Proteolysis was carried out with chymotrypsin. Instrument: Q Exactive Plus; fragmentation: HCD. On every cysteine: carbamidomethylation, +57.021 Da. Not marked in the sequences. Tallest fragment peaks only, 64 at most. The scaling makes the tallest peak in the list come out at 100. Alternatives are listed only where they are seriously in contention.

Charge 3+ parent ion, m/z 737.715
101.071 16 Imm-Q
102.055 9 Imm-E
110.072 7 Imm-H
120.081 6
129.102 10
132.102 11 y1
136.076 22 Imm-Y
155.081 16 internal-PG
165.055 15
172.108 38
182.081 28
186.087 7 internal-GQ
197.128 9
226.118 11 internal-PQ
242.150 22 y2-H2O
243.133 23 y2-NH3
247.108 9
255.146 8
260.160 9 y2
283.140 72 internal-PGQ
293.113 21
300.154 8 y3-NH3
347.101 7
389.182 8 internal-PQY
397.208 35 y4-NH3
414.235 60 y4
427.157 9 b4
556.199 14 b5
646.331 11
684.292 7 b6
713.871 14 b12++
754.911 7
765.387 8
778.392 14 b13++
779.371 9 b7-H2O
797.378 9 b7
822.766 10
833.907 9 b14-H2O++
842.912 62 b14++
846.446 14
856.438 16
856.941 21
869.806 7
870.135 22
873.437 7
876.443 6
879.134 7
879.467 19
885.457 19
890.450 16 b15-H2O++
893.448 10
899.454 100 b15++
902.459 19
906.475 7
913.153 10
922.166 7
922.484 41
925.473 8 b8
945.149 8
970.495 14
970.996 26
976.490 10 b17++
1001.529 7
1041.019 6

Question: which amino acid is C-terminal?
Leucine or isoleucine, written L/I.

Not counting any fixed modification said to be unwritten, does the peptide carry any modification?
The answer is no.

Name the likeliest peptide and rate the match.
{"SSDHEKLKPQYLEELPGQL": "high"}

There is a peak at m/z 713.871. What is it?
m/z 713.871 represents b12++, namely the first 12 residues (SSDHEKLKPQYL), charge 2+.

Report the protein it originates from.
Glutathione S-transferase Mu 3 (GSTM3, P21266), residues 121 to 139.